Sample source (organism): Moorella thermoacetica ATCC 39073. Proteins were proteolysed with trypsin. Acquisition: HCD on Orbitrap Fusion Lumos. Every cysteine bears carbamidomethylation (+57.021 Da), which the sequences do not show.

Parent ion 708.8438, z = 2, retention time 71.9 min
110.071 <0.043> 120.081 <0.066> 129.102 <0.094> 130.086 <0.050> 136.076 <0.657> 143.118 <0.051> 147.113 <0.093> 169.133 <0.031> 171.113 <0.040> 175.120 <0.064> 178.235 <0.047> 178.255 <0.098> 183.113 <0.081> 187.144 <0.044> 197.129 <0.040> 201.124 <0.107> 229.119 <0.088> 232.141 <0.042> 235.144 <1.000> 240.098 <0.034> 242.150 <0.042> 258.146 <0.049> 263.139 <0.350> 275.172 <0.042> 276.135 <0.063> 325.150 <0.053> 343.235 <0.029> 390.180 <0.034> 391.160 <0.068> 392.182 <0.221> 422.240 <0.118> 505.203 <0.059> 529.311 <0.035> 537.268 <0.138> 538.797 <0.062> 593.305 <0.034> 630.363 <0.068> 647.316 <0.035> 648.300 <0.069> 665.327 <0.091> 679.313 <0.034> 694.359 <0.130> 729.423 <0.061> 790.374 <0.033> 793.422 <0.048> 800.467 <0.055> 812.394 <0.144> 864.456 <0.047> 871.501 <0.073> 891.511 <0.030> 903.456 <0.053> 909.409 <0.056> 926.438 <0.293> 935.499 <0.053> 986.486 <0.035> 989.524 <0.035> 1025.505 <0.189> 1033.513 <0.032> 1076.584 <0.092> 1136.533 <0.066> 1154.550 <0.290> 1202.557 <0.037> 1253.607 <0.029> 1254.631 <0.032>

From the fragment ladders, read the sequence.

Precursor (2+) at m/z 708.8438: neutral mass 1415.673 Da.

y ladder (C-terminus first), start = water + proton (19.018):
y1 147.113: +128.095 = K
y2 275.172: +128.059 = Q
y3 422.240: +147.068 = F
y4 537.268: +115.028 = D
y5 665.327: +128.059 = Q
y6 812.394: +147.067 = F
y7 926.438: +114.044 = N
y8 1025.505: +99.067 = V
y9 1154.550: +129.045 = E
y10 1253.607: +99.057 = V
How far from the last y ion to MH+? 163.07 = Y

b ladder from the N-terminus, baseline proton = 1.007:
b2 263.139: +262.132 = perhaps V + Y (order unknown)
b3 392.182: +129.043 = E

matched_peptide = YVEVNFQDFQK; calculated_mass = 1415.672 Da.

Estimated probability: 99%
Interpreted peaks: imm F at 120.08, y1-H2O at 129.10, y1-NH3 at 130.09, imm Y at 136.08, y1 at 147.11, int(VE-CO) at 201.12, int(VE) at 229.12, a2 at 235.14, y2-NH3 at 258.15, b2 at 263.14, y2 at 275.17, int(FQ) at 276.14, int(NFQ) at 390.18, int(FQD) at 391.16, b3 at 392.18, y3 at 422.24, int(NFQD) at 505.20, y4 at 537.27, y5-H2O at 647.32, y5-NH3 at 648.30, y5 at 665.33, y6 at 812.39, y7-NH3 at 909.41, y7 at 926.44, y8 at 1025.51, y9-H2O at 1136.53, y9 at 1154.55, y10 at 1253.61